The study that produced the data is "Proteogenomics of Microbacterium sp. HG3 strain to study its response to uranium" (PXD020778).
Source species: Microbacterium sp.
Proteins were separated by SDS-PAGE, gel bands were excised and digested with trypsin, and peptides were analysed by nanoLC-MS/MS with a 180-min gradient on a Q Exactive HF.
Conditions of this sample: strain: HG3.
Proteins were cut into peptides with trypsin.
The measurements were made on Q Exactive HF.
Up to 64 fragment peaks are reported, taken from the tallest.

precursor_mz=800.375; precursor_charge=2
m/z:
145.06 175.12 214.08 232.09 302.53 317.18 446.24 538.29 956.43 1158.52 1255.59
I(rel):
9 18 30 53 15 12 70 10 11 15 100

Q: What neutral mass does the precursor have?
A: 1598.735 Da, calculated as (m/z − 1.00728) × 2.

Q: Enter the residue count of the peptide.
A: It contains 15 residues.

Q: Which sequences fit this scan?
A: SGSLPTTSTDDYSIR 90%

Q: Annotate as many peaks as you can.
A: b2 = 145.06 | y1 = 175.12 | b3-H2O = 214.08 | b3 = 232.09 | y4 = 538.29 | y8 = 956.43 | y10 = 1158.52 | y11 = 1255.59

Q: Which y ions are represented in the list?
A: y1, y4, y8, y10 and y11.

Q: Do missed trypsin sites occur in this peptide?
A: Zero.

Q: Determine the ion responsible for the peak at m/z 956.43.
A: Assignment for m/z 956.43: y8, i.e. the last 8 residues (STDDYSIR), charge 1+.

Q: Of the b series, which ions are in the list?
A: b2 and b3.